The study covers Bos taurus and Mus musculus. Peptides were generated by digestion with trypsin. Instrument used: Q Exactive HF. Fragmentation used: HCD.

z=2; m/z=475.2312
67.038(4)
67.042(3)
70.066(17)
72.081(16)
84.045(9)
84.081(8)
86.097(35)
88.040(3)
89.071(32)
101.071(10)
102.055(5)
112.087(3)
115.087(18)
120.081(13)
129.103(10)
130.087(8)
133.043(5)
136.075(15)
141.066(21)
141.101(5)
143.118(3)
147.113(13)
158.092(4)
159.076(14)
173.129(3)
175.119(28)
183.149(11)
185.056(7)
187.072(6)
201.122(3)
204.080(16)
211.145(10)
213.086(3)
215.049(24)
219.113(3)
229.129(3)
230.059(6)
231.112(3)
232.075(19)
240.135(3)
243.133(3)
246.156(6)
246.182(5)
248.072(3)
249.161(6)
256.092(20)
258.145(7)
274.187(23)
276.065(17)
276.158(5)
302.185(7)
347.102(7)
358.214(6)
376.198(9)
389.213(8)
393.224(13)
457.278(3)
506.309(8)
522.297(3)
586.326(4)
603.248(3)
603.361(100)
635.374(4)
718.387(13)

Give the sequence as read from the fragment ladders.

Taking the precursor at m/z 475.2312 with its charge of 2+, we get a neutral mass of 948.448 Da.

y series, reading in from the C-terminus, initial value water plus a proton (19.018):
y1 175.119: +156.101 = R
y2 246.156: +71.037 = A
y3 393.224: +147.068 = F
y4 506.309: +113.085 = L/I
y5 603.361: +97.052 = P
y6 718.387: +115.026 = D
End of the y ladder to MH+: 231.07 = a gap that fits A + C(+57.02) (order open)

b ladder, read from the N-terminal end, beginning with a proton (1.007):
b2 232.075: +231.068 = a gap that fits A + C(+57.02) (order open)
b3 347.102: +115.027 = D

Together the steps give <231.068>DPLFAR, with each open stretch written as its mass. Any L could be I.

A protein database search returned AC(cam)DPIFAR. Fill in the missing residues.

AC(cam) weighs 231.068, for the gap of 231.068.
The whole peptide comes to 948.449 Da, against 948.448 measured.

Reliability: firm
Fragment ions:
70.07 → immonium P
86.10 → immonium L/I
88.04 → immonium D
112.09 → immonium R-NH3
120.08 → immonium F
133.04 → immonium C(cam)
158.09 → y1-NH3+
175.12 → y1+
183.15 → internal-PI-CO
204.08 → a2+
211.15 → internal-PI
213.09 → internal-DP
219.11 → internal-FA
229.13 → y2-NH3+
232.08 → b2+
246.16 → y2+
248.07 → internal-C(cam)D-CO
276.07 → internal-C(cam)D
302.19 → y5++
347.10 → b3+
358.21 → internal-PIF
376.20 → y3-NH3+
393.22 → y3+
506.31 → y4+
603.36 → y5+
718.39 → y6+